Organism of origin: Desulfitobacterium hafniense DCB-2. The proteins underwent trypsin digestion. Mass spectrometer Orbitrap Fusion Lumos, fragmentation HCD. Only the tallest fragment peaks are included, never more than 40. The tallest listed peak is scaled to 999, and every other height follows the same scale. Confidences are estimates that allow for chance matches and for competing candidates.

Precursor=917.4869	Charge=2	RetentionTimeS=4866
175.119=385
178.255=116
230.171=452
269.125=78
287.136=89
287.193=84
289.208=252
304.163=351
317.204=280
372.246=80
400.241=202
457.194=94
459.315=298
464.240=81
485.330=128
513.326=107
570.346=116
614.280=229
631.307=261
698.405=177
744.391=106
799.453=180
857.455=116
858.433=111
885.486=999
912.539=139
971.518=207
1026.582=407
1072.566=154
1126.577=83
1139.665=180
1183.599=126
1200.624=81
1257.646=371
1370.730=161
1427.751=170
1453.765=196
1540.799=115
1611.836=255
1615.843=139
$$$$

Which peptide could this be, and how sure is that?
[TMT6plex]-SM[Oxidation]IGQTLNLPTEER, 0.99

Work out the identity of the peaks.
175.119 -> y(1), 304.163 -> y(2), 631.307 -> y(5), 744.391 -> y(6), 858.433 -> y(7), 971.518 -> y(8), 1072.566 -> y(9), 1200.624 -> y(10), 1257.646 -> y(11), 1370.730 -> y(12), 317.204 -> b(1), 464.240 -> b(2), 287.136 -> y(2)-NH3, 614.280 -> y(5)-NH3, 1183.599 -> y(10)-NH3, 1453.765 -> y(13)-CH4SO, 400.241 -> b(2)-CH4SO, 513.326 -> b(3)-CH4SO, 570.346 -> b(4)-CH4SO, 698.405 -> b(5)-CH4SO, 799.453 -> b(6)-CH4SO, 912.539 -> b(7)-CH4SO, 1026.582 -> b(8)-CH4SO, 1139.665 -> b(9)-CH4SO, 289.208 -> a(1), 885.486 -> prec-CH4SO++, 457.194 -> int PTEE, 230.171 -> intact tag

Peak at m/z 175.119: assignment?
m/z 175.119 is y(1): the last residue (R), charge 1+.